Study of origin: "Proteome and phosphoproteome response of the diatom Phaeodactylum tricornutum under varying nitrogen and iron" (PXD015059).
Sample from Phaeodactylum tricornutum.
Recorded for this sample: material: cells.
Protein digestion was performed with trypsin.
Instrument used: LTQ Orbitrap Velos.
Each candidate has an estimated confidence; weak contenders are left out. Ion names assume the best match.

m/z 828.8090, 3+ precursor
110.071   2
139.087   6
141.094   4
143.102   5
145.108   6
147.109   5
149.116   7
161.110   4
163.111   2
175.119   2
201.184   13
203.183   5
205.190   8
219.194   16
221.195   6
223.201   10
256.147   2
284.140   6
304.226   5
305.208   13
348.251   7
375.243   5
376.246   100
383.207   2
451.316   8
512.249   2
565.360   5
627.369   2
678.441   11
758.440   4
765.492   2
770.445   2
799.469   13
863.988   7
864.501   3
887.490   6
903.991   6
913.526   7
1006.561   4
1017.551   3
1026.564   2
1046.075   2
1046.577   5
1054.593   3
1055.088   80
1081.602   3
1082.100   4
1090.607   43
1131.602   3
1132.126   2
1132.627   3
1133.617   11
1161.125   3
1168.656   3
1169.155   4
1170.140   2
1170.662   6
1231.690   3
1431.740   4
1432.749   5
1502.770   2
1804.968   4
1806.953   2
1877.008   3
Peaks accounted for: y1 +K[+304.2054] (451.316); y2 +N (565.360); y3 +I (678.441); y9 (1231.690); y12²⁺ +PLR (799.469); y13²⁺ +E (863.988); y14²⁺ +V (913.526); y15²⁺ +W (1006.561); y16²⁺ +P (1055.088); b1 +[+304.2054]-A (376.246); b4 +PWV (758.440); b5 +E (887.490); b8²⁺ +PLR (627.369); b14 (1806.953); b14²⁺ (903.991); b16²⁺ +IN (1017.551); y16-H2O²⁺ (1046.075); y16-NH3²⁺ (1046.577); a1 (348.251); internal PW (284.140); internal PWV (383.207); internal PWVE (512.249)
Ranked matches:
1) [+304.2054]-APWVEPLRGPNGLDINK[+304.2054] - 99%
PTMs: an iTRAQ 8-plex tag on the N-terminus and an iTRAQ 8-plex tag on K17
Chemical formula: C99[13C]14H182N30[15N]2O30
Calculated mass: 2483.4110 Da
Explained intensity: 54%
Bond coverage: 9 of 16
From protein: Photosystem II CP43 reaction center protein (psbC, A0A6B9XQU0)
Residues: 361-377
Measured neutral mass: 2483.405 Da
Stretches of unproven order: P6-R8, G9-D14